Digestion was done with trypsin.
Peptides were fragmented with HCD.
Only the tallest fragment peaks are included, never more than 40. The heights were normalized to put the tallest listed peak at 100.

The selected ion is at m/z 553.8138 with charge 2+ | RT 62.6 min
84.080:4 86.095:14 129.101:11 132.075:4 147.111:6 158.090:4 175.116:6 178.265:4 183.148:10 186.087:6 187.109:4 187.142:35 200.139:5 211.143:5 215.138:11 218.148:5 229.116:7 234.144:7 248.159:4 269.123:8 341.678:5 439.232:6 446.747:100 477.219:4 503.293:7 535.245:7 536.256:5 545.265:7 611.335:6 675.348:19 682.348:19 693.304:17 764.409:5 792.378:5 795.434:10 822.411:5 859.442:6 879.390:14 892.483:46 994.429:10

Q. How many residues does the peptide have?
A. Length: 9 residues.

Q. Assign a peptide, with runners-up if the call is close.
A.
#1 TLPLKDYTR [near certain]

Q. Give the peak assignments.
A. 84.080: K-NH3 immonium | 86.095: L/I immonium | 158.090: y1-NH3 | 175.116: y1 | 183.148: internal LP-CO | 187.142: a2 | 211.143: internal LP | 215.138: b2 | 341.678: y5 2+ | 439.232: y3 | 446.747: y7 2+ | 503.293: y8 2+ | 682.348: y5 | 795.434: y6 | 892.483: y7

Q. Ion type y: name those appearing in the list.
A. y1, y3, y5, y6, y7 and y8.